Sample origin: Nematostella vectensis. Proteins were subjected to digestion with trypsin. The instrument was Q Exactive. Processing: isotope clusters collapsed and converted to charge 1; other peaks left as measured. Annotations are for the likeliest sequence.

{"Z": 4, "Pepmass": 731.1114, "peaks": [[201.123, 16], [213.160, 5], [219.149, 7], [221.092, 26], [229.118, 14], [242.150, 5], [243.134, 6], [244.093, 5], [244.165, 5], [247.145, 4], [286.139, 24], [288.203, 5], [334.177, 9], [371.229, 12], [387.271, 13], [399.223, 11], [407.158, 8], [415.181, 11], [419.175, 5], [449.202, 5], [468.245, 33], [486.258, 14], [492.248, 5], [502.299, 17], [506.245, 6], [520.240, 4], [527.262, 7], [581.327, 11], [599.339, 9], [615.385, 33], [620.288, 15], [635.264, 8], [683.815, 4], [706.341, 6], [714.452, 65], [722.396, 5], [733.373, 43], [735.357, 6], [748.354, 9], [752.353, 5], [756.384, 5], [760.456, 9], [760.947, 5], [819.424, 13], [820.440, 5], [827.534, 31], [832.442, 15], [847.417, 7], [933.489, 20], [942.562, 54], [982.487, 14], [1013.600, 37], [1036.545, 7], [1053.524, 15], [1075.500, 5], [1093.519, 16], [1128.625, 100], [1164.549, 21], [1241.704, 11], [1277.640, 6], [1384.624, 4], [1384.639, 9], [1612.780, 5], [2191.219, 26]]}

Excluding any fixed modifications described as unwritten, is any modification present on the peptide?
Modified: yes (carbamidomethylation on C17).

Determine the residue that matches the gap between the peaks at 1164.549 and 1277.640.
The interval measures 113.091 and matches leucine or isoleucine (L/I), residue mass 113.084.

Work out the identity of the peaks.
506.245	y4
620.288	y5
733.373	y6
832.442	y7
933.489	y8
1093.519	y9
1164.549	y10
1277.640	y11
247.145	b2
706.341	b6
819.424	b7
982.487	b8
1053.524	b9
527.262	b9^2+
1384.624	b12
1075.500	y9-18
683.815	b12-18^2+
219.149	a2
334.177	a3

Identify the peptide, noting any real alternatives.
FVDKDTLYAESDFIIAC[+57.0215]TVLNEETK (very strong)

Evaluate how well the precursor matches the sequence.
The calculated m/z is 731.1086, so the error is +3.9 ppm.